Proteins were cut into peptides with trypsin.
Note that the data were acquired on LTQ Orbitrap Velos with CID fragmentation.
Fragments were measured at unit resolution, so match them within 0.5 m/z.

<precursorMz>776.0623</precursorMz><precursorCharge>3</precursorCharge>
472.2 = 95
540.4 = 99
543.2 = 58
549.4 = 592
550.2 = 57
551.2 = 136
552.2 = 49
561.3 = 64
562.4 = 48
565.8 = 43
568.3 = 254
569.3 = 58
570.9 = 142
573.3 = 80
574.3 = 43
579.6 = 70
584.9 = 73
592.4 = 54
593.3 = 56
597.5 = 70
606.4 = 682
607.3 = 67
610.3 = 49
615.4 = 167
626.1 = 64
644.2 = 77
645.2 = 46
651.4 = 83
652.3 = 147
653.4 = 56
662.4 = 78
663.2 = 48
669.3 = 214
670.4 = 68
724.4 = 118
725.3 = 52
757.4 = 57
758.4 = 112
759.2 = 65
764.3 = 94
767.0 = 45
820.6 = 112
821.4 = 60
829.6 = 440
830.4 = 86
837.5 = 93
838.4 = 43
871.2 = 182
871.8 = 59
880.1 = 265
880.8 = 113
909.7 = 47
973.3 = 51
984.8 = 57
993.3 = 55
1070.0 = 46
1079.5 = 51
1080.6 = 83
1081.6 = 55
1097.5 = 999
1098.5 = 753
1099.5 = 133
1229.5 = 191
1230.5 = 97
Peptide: VAVANITPGSM[+15.9949]TAPYLNTQSFK, probability 0.85
Modifications: oxidation on M11 | Calculated mass: 2325.1675 Da | Cleavages seen: 7 of 21 | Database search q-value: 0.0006 | Order not shown by the fragments: V1-I6, P8-T12, P14-Y15, T18-K22
Labelled peaks:
1097.5 y9
1098.5 y9 13C
606.4 b13-H2O^2
549.4 y9^2
829.6 y15^2
880.1 y16^2
568.3 b6
669.3 b7
1229.5 b13
615.4 b13^2
652.3 b7-NH3
570.9 b12-H2O^2
551.2 b6-NH3
724.4 y6
1230.5 b13 13C
837.5 y7
651.4 b7-H2O
584.9 y10^2
670.4 b7 13C
569.3 b6 13C
653.4 b7-NH3 13C
593.3 y5-NH3
725.3 y6 13C
1079.5 y9-H2O
610.3 y5
552.2 b6-NH3 13C
838.4 y7 13C